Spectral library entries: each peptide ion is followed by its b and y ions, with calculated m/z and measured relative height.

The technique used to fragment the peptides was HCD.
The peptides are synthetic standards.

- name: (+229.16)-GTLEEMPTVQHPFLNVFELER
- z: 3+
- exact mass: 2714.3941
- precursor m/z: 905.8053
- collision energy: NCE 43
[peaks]
175.119|0.200 "y(1)"
287.192|0.050 "b(1)"
304.162|0.030 "y(2)"
388.239|0.140 "b(2)"
417.246|0.100 "y(3)"
501.323|0.160 "b(3)"
546.288|0.030 "y(4)"
630.366|0.390 "b(4)"
693.357|0.070 "y(5)"
726.871|0.020 "b(11)(2+)"
759.409|1.000 "b(5)"
792.425|0.050 "y(6)"
890.449|0.630 "b(6)"
906.468|0.090 "y(7)"
962.495|0.010 "b(15)(2+)"
987.502|0.030 "b(7)"
1019.552|0.090 "y(8)"
1088.550|0.140 "b(8)"
1166.620|0.070 "y(9)"
1187.618|0.050 "b(9)"
1263.673|0.440 "y(10)"
1315.677|0.030 "b(10)"
1400.732|0.040 "y(11)"

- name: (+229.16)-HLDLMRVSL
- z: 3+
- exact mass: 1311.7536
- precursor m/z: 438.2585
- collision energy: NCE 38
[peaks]
110.071|0.050 "Imm-H"
132.102|0.060 "y(1)"
184.118|0.170 "b(1)(2+)"
219.134|0.050 "y(2)"
240.660|0.030 "b(2)(2+)"
298.174|0.370 "b(3)(2+)"
354.716|0.040 "b(4)(2+)"
367.229|1.000 "b(1)"
474.303|0.090 "y(4)"
480.313|0.080 "b(2)"
498.287|0.090 "b(6)(2+)"
591.337|0.020 "b(8)(2+)"
595.340|0.270 "b(3)"
605.344|0.370 "y(5)"
708.424|0.040 "b(4)"
718.428|0.280 "y(6)"
833.455|0.250 "y(7)"
946.539|0.020 "y(8)"

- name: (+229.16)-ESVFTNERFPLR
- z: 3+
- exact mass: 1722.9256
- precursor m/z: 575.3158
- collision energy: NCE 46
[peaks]
175.119|1.000 "y(1)"
193.132|0.020 "y(3)(2+)"
288.203|0.060 "y(2)"
344.716|0.060 "y(5)(2+)"
359.213|0.380 "b(1)"
385.256|0.330 "y(3)"
446.245|0.970 "b(2)"
466.259|0.020 "y(7)(2+)"
532.324|0.250 "y(4)"
545.313|0.730 "b(3)"
596.812|0.120 "b(8)(2+)"
683.367|0.030 "y(11)(2+)"
692.382|0.230 "b(4)"
775.414|0.090 "b(11)(2+)"
793.429|0.070 "b(5)"
907.472|0.050 "b(6)"
1036.515|0.060 "b(7)"

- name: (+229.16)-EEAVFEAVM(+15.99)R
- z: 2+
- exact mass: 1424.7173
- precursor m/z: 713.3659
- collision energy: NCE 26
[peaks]
175.119|0.730 "y(1)"
322.154|0.050 "y(2)"
359.213|0.580 "b(1)"
421.223|0.040 "y(3)"
488.255|0.590 "b(2)"
492.260|0.610 "y(4)"
559.292|0.390 "b(3)"
621.302|0.070 "y(5)"
658.361|0.810 "b(4)"
768.371|0.200 "y(6)"
805.429|0.370 "b(5)"
867.439|0.120 "y(7)"
934.472|1.000 "b(6)"
938.476|0.240 "y(8)"
1005.509|0.680 "b(7)"
1067.519|0.220 "y(9)"
1104.578|0.540 "b(8)"
1251.613|0.160 "b(9)"